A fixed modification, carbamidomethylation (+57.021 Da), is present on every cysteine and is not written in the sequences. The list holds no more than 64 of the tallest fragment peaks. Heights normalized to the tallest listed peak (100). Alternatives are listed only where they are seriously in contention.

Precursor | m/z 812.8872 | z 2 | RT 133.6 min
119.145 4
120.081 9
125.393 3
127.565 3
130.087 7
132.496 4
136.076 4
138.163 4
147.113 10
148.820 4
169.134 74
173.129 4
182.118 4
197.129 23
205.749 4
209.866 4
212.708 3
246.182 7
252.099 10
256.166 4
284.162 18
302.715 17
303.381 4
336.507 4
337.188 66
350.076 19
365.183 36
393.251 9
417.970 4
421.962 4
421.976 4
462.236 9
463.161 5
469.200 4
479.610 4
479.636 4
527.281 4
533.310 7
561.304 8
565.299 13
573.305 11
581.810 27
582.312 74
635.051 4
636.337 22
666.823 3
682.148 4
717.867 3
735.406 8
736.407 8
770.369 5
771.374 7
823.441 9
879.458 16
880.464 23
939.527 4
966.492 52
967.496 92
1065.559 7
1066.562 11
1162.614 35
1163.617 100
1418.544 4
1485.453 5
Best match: [Gln->pyro-Glu]-QAS[Phospho]LPVSGSVAGDFVK 0.99
Mods: cyclisation to pyroglutamate on the N-terminus and phosphorylation on S3
Molecular formula: C69H110N17O26P
Calculated monoisotopic mass: 1623.7546 Da
Error: +3.3 ppm
Explained intensity: 34%
Cleavages seen: 11 of 15
From protein: Serine/threonine-protein kinase WNK2 (WNK2, Q9Y3S1)
Measured neutral mass: 1623.760 Da
Annotated peaks: 147.113 y1, 246.182 y2, 393.251 y3, 565.299 y5, 636.337 y6, 735.406 y7, 879.458 y9, 966.492 y10, 1065.559 y11, 1162.614 y12, 581.810 y12^2, 350.076 b3, 463.161 b4, 130.087 y1-17, 252.099 b3-98, 365.183 b4-98, 462.236 b5-98, 561.304 b6-98, 284.162 int(PVS), 527.281 int(PVSGSV), 120.081 immonium F

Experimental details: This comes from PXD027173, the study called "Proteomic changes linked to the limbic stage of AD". The biological source of the sample is Homo sapiens. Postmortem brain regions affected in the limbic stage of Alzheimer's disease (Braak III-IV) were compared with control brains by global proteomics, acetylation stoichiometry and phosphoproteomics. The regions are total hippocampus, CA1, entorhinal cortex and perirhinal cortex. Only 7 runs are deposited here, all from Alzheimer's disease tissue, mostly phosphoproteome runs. Experimental condition: material: brain tissue, perirhinal cortex; clinical group: Alzheimer's disease (Braak stage III-IV); extract: Fe(III)-IMAC phosphopeptide enrichment. Enzyme used for proteolysis: trypsin. The spectra come from Q Exactive HF, and fragmentation was by HCD.